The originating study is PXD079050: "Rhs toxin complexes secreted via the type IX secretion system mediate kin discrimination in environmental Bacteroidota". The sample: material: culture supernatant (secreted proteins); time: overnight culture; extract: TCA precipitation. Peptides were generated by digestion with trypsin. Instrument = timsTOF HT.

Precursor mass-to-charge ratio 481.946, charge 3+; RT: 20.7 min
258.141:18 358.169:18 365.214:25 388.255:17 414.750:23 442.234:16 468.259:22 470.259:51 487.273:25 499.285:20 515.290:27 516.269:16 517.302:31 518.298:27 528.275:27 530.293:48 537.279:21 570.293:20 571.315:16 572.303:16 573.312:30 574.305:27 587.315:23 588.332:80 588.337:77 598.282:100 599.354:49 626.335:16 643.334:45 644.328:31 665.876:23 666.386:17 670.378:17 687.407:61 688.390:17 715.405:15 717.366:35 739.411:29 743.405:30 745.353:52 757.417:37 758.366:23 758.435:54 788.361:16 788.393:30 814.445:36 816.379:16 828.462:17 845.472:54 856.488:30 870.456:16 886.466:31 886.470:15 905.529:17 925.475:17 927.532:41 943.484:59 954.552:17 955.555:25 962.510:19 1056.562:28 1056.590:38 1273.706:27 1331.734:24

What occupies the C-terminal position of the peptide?
K, lysine.

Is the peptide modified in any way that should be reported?
No, nothing to report.

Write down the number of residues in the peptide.
14 residues in total.

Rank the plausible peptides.
LGKGDKSAVAEIQK
Confidence: 99%

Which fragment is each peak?
y(3) +IQK (388.255), y(4) +E (517.302), y(5) +A (588.337), y(6) +V (687.407), y(7) +A (758.435), y(8) +S (845.472), y(11)++ +GDK (573.312), y(12) +K (1273.706), y(13)++ +G (665.876), b(6) (599.354), b(8) +SA (757.417), b(9) +V (856.488), b(10) +A (927.532), b(11) +E (1056.562), y(2)-NH3 (258.141), y(4)-H2O (499.285), y(5)-NH3 (571.315), y(6)-NH3 (670.378), y(8)-NH3 (828.462), y(9)-H2O (955.555), b(8)-H2O (739.411)

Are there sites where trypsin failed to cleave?
n = 2; after K3 and K6.

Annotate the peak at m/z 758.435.
The m/z 758.435 peak is y(7), meaning the last 7 residues (AVAEIQK), charge 1+.

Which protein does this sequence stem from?
Tetratricopeptide repeat protein (D1631_17585, A0A3M7TKP4), residues 106 to 119 (not unique: other genes encoding it, 1).